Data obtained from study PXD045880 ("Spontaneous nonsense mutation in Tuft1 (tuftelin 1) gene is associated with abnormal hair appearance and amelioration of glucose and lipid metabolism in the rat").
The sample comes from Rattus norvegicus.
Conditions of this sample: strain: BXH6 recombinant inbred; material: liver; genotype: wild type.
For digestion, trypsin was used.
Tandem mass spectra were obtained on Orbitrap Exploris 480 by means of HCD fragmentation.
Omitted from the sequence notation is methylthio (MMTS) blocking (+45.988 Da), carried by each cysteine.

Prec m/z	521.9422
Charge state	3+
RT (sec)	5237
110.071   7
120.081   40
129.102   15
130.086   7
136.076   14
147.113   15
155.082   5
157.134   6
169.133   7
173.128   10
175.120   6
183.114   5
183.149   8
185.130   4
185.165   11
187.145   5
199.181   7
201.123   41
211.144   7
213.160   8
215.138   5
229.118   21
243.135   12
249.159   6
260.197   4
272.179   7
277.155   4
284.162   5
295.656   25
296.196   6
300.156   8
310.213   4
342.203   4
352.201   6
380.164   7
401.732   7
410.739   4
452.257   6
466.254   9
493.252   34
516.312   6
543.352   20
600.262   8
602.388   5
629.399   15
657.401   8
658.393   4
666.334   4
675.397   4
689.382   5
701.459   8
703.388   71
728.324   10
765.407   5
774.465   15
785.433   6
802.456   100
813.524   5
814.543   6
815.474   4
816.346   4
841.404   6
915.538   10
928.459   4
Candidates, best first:
- VTLMEEGFNPSVIK: 90%
Precursor error: +2.1 ppm | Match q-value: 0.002 | Precursor neutral mass: 1562.805 Da | Stretches of unproven order: V1-T2, L3-F8, P10-V12
Identified fragments: 120.08 [imm. F], 129.10 [y1-H2O], 130.09 [y1-NH3], 147.11 [y1], 173.13 [a2], 183.11 [b2-H2O], 201.12 [b2], 215.14 [y4-NH3^2], 260.20 [y2], 272.18 [y5^2], 284.16 [internal-PSV], 296.20 [b3-H2O], 543.35 [y5], 657.40 [y6]